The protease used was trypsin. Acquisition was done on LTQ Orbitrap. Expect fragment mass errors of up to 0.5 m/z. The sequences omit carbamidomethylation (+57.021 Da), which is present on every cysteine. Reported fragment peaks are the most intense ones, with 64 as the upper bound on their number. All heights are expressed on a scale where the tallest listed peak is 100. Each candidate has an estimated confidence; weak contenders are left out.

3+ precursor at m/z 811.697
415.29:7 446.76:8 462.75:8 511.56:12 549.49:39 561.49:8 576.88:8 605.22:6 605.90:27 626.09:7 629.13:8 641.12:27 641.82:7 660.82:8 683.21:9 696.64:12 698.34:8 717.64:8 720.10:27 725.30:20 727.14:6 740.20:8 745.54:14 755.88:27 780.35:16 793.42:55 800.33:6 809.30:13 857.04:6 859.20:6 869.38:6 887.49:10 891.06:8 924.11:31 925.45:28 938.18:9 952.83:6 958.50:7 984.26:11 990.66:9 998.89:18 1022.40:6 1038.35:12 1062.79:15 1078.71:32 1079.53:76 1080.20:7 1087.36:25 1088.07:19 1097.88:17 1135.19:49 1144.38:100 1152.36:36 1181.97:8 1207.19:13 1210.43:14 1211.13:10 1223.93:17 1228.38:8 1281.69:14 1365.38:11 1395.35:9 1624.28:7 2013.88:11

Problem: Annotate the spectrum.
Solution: {"y(6)": 809.30, "y(7)": 924.11, "y(7)(2+)": 462.75, "y(8)": 1038.35, "y(9)": 1152.36, "y(9)(2+)": 576.88, "y(12)(2+)": 725.30, "y(14)(2+)": 869.38, "y(16)(2+)": 990.66, "y(18)(2+)": 1087.36, "b(8)": 984.26, "b(9)(2+)": 549.49, "b(10)": 1210.43, "b(10)(2+)": 605.90, "b(11)": 1281.69, "b(11)(2+)": 641.12, "b(12)": 1395.35, "b(12)(2+)": 698.34, "b(17)(2+)": 998.89, "b(18)(2+)": 1062.79, "b(19)(2+)": 1144.38, "y(13)-18(2+)": 780.35, "y(18)-18(2+)": 1078.71, "b(9)-18": 1079.53, "b(19)-18(2+)": 1135.19}

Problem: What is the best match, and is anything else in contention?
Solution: {"VCPPQNCQLLANNDPNCQYK": "very strong"}

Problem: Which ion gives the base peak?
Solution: The signal at m/z 1144.38 corresponds to b(19)(2+), namely the first 19 residues (VCPPQNCQLLANNDPNCQY), charge 2+.

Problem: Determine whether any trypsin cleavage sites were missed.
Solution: The peptide contains none.

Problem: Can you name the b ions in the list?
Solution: b8, b9, b10, b11, b12, b17, b18 and b19.